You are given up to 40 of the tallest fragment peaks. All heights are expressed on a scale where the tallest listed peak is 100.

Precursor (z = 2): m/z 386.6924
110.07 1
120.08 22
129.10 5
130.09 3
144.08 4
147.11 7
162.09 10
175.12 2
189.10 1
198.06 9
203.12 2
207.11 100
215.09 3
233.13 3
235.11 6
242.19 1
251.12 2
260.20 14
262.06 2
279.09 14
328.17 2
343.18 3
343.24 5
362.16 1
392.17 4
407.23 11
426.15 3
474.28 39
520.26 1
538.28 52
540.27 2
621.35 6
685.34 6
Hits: {"SFMM(+15.99)LK": "50%", "SFMM(+15.99)IK": "50%"}
Mass alone cannot separate the I and L versions.
Precursor neutral mass: 771.370 Da
Peak annotations under the best match: 147.11: y1 +K, 260.20: y2 +L, 407.23: y3 +M(+15.99), 538.28: y4 +M, 685.34: y5 +F, 343.18: y5^2+, 235.11: b2 +SF, 129.10: y1-H2O, 130.09: y1-NH3, 242.19: y2-H2O, 343.24: y3-CH4SO, 474.28: y4-CH4SO, 520.26: y4-H2O, 621.35: y5-CH4SO, 207.11: a2, 279.09: internal MM(+15.99), 392.17: internal MM(+15.99)L, 426.15: internal FMM(+15.99), 120.08: immonium F

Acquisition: Organism of origin: Homo sapiens. Digested with trypsin. Fragmented by HCD.